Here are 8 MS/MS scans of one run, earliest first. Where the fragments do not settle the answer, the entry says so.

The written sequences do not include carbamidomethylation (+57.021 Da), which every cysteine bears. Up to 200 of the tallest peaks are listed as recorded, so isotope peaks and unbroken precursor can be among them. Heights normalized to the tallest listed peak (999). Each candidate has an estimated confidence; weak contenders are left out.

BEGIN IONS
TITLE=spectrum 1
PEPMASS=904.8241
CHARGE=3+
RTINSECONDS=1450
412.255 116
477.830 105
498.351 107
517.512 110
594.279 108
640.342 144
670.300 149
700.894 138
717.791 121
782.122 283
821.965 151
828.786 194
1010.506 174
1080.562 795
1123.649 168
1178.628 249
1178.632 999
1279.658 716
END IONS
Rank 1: EVKPVPTKPVTQEPTAPKEDEAPPK 60%
Explained peaks: 412.255: y4 | 640.342: y12^2 | 670.300: int. PKEDEA | 828.786: y23^3 | 1010.506: y9 | 1080.562: y20^2 | 1178.628: y22^2 | 1279.658: y12

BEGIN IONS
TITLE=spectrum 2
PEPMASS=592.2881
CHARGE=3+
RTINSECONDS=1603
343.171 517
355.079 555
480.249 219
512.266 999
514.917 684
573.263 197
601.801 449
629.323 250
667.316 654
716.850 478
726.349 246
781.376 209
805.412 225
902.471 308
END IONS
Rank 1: DVQVMNEGPGHVPMHK 90%
Chemical formula: C75H119N23O23S2
Bond coverage: 7 of 15
Stretches of unproven order: D1-Q3, N6-E7, G10-V12, P13-K16
Explained peaks: 480.249: y9^2 | 512.266: y4 | 573.263: b5 | 601.801: y11^2 | 667.316: y12^2 | 716.850: y13^2 | 805.412: y7 | 902.471: y8

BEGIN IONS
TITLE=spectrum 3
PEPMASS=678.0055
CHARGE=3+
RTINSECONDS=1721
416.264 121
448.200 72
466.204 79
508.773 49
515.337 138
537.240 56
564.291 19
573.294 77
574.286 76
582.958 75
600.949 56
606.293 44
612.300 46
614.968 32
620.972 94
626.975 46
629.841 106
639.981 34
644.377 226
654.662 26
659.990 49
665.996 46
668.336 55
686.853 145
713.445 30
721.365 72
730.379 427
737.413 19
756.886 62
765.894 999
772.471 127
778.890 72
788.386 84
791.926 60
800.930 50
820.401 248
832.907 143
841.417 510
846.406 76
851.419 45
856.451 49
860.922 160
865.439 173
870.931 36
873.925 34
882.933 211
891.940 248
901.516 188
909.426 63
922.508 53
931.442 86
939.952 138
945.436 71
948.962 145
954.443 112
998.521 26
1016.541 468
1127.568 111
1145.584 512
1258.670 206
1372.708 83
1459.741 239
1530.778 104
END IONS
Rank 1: no confident match

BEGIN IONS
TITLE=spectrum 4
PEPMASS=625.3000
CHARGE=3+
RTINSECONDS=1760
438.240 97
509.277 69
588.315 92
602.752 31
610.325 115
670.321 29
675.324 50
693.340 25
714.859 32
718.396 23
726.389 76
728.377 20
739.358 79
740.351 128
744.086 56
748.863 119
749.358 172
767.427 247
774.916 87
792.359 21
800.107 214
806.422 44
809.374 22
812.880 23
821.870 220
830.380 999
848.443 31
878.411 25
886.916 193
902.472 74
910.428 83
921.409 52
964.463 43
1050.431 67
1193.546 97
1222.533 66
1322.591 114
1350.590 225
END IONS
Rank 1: no confident match

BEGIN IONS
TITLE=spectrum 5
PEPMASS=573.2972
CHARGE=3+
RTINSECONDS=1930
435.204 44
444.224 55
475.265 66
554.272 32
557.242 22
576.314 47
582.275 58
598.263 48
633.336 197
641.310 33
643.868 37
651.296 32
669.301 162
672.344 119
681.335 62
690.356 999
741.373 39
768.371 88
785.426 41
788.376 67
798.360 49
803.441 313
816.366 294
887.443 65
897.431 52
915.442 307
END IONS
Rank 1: FSPHEAFVIGGTNSVR 99%
Chemical formula: C77H116N22O23
Bond coverage: 8 of 15
Stretches of unproven order: F1-E5, N13-R16
Explained peaks: 435.204: int. PHEA | 475.265: y4 | 576.314: y5 | 598.263: b5 | 633.336: y6 | 641.310: a6 | 651.296: b6-18 | 669.301: b6 | 672.344: y7-18 | 681.335: int. PHEAFV | 690.356: y7 | 785.426: y8-18 | 788.376: a7 | 798.360: b7-18 | 803.441: y8 | 816.366: b7 | 887.443: a8 | 897.431: b8-18 | 915.442: b8

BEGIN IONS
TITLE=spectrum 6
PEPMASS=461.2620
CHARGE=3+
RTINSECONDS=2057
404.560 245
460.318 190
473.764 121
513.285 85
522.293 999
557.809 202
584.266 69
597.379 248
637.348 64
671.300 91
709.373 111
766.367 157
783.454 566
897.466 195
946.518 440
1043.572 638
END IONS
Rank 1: AVPAPYWHSLIK 90%
Chemical formula: C68H100N16O15
Bond coverage: 6 of 11
Stretches of unproven order: A1-V2, H8-K12
Explained peaks: 404.560: y10^3 | 473.764: y7^2 | 513.285: y8-18^2 | 522.293: y8^2 | 557.809: y9^2 | 584.266: int. PYWH | 597.379: y5 | 671.300: int. PYWHS | 783.454: y6 | 946.518: y7 | 1043.572: y8

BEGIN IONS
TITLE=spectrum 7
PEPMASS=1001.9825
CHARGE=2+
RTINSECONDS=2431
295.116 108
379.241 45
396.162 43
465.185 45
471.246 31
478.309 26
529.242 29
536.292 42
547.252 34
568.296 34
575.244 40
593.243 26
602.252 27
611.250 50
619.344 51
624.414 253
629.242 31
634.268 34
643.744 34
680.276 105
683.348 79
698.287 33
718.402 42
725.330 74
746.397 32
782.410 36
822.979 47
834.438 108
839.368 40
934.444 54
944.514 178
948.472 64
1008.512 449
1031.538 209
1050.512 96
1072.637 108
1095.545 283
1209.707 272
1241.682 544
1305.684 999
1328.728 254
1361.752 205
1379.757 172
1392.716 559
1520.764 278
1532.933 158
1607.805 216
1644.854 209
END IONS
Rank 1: FM[Oxidation]TSGASPLSPEVM[Oxidation]EFLK 99%
Chemical formula: C89H139N19O29S2
Bond coverage: 9 of 17
Stretches of unproven order: F1-M2, G5-A6, P8-L9, P11-E12, M14-K18
Explained peaks: 295.116: b2 | 396.162: b3 | 465.185: b4-18 | 547.252: b6-64 | 593.243: b6-18 | 602.252: int. PEVM[Oxidation]E | 611.250: b6 | 680.276: b7-18 | 683.348: y5 | 698.287: b7 | 782.410: y6 | 944.514: y8-64 | 1008.512: y8 | 1095.545: y9 | 1241.682: y11-64 | 1305.684: y11 | 1392.716: y12 | 1520.764: y14 | 1607.805: y15 | 1644.854: y16-64

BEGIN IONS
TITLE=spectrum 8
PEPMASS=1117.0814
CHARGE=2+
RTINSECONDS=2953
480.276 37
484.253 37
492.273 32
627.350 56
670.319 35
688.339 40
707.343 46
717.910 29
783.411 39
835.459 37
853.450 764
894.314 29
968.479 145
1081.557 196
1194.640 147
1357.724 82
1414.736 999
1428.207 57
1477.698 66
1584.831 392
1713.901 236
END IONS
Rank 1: AFSTLEGIGYILDPEFSFVK 99%
Chemical formula: C107H157N21O31
Bond coverage: 10 of 19
Stretches of unproven order: A1-L5, G7-I8, P14-E15, S17-K20
Explained peaks: 480.276: y4 | 627.350: y5 | 688.339: b7-18 | 707.343: int. PEFSFV | 853.450: y7 | 968.479: y8 | 1081.557: y9 | 1194.640: y10 | 1357.724: y11 | 1414.736: y12 | 1584.831: y14 | 1713.901: y15

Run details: The sample derives from Arabidopsis thaliana. Conditions of this sample: strain: Col-0; time: 2.5 weeks growth; medium: soil, 16 hour photoperiod. Digested with trypsin. Instrument of acquisition: Q Exactive.